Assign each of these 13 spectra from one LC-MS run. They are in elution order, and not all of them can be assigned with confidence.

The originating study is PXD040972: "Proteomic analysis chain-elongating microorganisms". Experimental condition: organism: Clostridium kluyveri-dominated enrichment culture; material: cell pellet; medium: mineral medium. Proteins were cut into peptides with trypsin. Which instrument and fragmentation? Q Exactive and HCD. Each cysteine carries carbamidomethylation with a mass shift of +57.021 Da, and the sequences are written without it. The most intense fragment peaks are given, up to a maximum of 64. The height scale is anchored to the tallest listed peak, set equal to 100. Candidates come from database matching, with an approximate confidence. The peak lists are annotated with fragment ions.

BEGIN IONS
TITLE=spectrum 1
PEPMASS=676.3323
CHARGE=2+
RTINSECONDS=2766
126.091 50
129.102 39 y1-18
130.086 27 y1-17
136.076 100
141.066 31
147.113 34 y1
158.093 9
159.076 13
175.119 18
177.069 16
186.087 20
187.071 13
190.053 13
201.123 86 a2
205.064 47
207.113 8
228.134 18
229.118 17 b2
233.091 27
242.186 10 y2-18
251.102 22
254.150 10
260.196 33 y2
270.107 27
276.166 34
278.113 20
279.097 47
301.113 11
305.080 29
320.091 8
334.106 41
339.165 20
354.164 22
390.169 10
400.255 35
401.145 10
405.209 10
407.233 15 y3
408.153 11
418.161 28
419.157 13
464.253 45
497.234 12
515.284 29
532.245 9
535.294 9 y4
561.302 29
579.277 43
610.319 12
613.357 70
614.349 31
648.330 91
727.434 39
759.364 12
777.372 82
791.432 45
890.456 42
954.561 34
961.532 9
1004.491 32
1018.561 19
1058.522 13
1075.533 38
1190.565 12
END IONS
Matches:
1. DITGSENVQM[Oxidation]LK at M+1: likely

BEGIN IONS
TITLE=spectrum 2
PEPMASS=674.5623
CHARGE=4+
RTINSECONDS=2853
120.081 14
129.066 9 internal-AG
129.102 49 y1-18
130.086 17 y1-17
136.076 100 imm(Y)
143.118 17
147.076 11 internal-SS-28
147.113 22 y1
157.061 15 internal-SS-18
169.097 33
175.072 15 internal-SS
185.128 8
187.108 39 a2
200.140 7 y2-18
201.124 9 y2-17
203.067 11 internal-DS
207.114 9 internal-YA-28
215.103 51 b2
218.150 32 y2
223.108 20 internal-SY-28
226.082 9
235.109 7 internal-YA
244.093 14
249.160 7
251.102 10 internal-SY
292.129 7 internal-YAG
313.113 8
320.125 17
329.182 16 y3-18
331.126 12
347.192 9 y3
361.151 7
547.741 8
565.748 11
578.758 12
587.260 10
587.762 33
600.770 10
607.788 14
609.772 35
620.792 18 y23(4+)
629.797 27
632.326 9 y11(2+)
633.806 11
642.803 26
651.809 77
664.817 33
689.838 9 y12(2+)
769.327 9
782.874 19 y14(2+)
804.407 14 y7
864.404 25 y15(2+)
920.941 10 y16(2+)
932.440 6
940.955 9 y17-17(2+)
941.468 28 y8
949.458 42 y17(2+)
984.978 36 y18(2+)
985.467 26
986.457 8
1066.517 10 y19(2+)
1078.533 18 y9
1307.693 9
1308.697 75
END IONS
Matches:
1. VDSSSSYAGLYGEDGKHHETNLEAK at M+1: near certain
PTMs: none; Residues the ladder does not order: V1-D2, G12-E13, G15-K16, E19-L22

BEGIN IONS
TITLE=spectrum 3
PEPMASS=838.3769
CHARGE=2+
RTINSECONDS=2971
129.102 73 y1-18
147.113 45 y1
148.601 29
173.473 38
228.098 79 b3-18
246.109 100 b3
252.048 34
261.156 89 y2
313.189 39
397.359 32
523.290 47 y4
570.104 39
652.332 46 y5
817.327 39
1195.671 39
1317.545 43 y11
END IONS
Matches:
1. SGTLNDEGSYEYVNK: very likely
PTMs: none; Residues the ladder does not order: S1-T3, N5-Y10, Y12-V13

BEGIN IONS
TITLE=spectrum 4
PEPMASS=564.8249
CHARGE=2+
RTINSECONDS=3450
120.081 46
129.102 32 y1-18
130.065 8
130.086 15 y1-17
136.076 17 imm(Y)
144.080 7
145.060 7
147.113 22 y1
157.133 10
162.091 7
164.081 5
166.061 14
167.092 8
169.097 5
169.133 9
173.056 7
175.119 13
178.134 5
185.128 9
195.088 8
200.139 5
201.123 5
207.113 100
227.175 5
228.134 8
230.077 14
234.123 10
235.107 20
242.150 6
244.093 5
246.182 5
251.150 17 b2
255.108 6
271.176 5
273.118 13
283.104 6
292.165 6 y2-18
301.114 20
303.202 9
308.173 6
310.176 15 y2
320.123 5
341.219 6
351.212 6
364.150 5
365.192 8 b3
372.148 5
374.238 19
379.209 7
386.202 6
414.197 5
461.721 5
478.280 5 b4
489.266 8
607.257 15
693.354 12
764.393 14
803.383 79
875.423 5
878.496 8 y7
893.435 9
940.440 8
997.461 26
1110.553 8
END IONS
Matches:
1. IHNLILN[Deamidated]YK: likely

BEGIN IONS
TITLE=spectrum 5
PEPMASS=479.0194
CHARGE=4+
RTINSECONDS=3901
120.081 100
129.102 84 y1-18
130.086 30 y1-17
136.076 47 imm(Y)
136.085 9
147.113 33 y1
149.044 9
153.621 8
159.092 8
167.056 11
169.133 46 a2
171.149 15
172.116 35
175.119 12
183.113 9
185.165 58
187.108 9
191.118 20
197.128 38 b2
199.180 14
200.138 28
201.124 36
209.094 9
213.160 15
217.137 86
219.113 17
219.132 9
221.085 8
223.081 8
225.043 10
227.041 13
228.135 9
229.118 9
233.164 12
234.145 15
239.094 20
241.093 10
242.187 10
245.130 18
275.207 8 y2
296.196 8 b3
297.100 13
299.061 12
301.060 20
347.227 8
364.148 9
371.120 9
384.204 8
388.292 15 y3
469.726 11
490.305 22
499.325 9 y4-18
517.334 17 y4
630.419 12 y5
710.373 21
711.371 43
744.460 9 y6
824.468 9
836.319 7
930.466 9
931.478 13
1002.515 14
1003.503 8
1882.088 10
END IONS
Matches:
1. VPVVYGHSESINIELKK at M+1: near certain
PTMs: none; Residues the ladder does not order: V1-P2, V4-I11

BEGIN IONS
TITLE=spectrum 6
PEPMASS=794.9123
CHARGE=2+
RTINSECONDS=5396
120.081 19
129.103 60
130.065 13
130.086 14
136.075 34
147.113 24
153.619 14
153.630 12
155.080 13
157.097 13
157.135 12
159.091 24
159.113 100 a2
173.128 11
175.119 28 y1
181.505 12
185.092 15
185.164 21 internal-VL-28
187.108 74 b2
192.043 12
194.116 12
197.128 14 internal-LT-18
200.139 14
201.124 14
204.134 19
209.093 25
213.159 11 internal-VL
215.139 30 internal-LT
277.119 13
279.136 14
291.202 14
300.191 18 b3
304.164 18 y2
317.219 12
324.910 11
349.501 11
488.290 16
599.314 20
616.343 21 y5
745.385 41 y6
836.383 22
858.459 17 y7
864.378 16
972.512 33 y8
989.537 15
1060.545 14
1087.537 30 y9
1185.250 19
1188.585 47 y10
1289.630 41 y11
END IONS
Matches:
1. SVLTTDNIEQAIER: near certain
PTMs: none; Residues the ladder does not order: S1-V2, Q10-I12

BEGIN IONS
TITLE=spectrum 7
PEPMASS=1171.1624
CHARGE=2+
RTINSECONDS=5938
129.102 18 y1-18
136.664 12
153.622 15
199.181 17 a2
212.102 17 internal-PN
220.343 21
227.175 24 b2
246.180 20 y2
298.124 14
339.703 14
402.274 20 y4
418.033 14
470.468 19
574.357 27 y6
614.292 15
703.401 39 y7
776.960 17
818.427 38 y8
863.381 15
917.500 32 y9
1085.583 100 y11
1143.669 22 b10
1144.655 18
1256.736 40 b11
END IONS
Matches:
1. LLLPNVHEQVIPAVN[Deamidated]EATGVVK: very likely
PTMs: deamidation on N15; Residues the ladder does not order: L3-V10, P12-A13, A17-T18, G19-V20, V21-K22

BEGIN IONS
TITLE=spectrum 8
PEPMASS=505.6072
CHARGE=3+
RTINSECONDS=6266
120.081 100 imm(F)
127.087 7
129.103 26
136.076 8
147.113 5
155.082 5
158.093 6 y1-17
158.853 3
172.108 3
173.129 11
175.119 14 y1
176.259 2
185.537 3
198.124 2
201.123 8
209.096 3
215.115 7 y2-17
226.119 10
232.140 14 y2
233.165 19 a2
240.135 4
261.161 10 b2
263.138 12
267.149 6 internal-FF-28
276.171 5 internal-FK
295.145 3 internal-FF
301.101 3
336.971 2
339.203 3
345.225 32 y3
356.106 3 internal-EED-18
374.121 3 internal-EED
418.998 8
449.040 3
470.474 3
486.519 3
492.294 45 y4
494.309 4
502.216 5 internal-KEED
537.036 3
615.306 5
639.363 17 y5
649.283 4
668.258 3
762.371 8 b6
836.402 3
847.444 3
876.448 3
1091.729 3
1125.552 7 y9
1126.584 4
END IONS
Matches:
1. IFKEEDLFFLGR at M+1: near certain
PTMs: none; Residues the ladder does not order: I1-F2, E4-D6

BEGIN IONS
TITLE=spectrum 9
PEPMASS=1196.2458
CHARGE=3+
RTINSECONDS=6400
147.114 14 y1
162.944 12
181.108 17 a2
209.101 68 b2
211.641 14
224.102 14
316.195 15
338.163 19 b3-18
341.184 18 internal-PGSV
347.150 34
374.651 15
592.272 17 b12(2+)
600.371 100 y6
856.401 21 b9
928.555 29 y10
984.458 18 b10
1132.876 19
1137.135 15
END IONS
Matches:
1. HAFEGGSAVQQAEAVMADEDNEKEIGASIPGSVIK at M+2: toss-up

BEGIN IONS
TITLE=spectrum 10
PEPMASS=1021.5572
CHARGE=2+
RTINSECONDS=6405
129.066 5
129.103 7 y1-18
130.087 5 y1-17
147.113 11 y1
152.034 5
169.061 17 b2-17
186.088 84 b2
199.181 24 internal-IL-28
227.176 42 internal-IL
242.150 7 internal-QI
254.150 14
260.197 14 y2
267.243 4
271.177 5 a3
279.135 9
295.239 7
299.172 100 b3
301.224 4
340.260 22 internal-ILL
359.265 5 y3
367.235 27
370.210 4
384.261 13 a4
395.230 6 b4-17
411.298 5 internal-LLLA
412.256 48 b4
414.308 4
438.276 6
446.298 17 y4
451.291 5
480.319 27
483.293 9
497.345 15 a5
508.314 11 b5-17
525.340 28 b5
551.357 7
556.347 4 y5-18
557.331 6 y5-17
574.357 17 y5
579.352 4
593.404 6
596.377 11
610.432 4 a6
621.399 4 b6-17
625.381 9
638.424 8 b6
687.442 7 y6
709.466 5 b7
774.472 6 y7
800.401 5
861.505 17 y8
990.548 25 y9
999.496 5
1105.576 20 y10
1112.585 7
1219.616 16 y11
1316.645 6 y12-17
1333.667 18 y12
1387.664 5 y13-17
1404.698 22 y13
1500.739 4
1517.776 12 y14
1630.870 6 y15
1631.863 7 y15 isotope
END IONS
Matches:
1. GQILLLANNN[Deamidated]ESSIQSVIK: near certain
PTMs: deamidation on N10; Residues the ladder does not order: G1-Q2

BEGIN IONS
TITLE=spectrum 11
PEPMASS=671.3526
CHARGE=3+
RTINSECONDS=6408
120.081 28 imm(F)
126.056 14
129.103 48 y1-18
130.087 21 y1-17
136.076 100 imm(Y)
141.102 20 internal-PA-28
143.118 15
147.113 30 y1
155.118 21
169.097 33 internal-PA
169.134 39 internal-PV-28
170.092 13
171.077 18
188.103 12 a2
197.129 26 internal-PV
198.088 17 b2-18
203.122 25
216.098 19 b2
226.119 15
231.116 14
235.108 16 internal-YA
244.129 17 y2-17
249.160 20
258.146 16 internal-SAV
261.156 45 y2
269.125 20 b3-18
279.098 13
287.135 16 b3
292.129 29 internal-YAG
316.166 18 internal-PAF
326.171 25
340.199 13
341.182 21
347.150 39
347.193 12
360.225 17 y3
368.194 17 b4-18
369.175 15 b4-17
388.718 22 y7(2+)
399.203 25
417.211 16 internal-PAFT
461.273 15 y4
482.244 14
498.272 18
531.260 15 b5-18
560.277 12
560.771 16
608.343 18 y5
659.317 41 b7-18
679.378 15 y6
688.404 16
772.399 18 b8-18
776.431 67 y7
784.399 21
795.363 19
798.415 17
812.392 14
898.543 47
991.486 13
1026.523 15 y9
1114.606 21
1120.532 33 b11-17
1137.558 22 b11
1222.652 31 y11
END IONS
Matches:
1. QSAVYAGLPVEVPAFTVNK + a sodium ion in place of a proton (+21.982 Da) (site open): very likely

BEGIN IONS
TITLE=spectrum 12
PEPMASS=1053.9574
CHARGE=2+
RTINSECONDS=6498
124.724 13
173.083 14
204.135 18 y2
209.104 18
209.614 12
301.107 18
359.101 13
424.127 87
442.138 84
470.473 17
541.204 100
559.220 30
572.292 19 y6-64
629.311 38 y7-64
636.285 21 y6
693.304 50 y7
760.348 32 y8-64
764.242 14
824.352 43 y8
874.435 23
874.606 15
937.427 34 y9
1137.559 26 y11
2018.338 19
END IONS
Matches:
1. CGGTTVDDYTVIMGGPMM[Oxidation]GK at M+1: toss-up
2. CGGTTVDDYTVIMGGPM[Oxidation]MGK at M+1: toss-up
Same sequence; the site is what is uncertain.

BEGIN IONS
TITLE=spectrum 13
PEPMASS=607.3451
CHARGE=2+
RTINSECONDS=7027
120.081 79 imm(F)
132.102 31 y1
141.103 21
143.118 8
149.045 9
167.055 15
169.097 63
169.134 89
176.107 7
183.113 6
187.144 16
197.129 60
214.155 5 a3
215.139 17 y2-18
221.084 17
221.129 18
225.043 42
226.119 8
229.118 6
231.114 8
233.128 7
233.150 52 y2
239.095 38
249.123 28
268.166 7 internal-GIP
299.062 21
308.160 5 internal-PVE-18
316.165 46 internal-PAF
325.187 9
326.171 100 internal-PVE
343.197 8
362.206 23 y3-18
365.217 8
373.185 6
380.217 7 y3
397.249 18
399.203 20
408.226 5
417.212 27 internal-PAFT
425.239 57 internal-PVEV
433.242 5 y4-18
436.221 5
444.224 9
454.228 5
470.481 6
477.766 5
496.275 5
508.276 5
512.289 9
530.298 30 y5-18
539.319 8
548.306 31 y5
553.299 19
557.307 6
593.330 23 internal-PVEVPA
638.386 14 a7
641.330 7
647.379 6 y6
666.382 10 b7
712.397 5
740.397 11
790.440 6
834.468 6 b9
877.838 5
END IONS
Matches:
1. AGIPVEVPAFTL: likely